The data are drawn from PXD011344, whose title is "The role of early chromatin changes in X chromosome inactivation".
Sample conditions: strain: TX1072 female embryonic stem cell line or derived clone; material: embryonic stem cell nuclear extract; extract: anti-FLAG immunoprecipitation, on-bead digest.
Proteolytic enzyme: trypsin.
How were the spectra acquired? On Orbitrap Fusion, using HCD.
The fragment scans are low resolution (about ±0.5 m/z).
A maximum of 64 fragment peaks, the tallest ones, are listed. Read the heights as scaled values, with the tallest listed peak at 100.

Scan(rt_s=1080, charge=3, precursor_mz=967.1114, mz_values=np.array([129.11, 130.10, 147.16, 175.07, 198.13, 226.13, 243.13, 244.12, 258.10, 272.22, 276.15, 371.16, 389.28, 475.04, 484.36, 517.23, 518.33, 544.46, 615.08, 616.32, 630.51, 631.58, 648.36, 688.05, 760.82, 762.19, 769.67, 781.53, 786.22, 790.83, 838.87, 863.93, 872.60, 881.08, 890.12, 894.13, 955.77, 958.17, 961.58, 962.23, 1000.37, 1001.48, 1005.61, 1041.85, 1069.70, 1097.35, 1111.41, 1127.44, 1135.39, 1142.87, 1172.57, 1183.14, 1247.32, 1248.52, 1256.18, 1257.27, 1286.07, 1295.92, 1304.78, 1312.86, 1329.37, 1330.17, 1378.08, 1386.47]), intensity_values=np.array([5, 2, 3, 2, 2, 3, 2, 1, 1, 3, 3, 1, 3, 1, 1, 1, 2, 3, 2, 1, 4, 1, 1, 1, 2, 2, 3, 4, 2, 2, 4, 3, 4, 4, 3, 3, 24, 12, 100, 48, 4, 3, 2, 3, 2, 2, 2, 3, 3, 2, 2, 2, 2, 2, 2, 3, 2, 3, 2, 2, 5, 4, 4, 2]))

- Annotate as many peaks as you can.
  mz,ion
147.16,y1 +K
276.15,y2 +E
389.28,y3 +L
630.51,y5 +LK
872.60,y7 +IE
544.46,y9++ +SK
1041.85,y17++
1142.87,y19++ +SD
1257.27,y21++ +ND
1329.37,y23++ +GS
243.13,b2 +QN
1135.39,b20++
1256.18,b22++ +LK
1312.86,b23++ +L
129.11,y1-H2O
1069.70,y9-H2O
226.13,b2-NH3
1183.14,b21-H2O++
272.22,a3
961.58,precursor-H2O+++
631.58,y5 isotope

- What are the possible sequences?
  QNGSNDSDRYSDNDEDSKIELKLEK, probability 99%

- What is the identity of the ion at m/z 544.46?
  The identity of the m/z 544.46 peak is y9++: the last 9 residues (SKIELKLEK), charge 2+.

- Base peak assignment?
  The signal at m/z 961.58 corresponds to precursor-H2O+++, namely the whole peptide after loss of water.

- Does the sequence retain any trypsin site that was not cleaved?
  Yes: after R9, K18 and K22 (3 in all).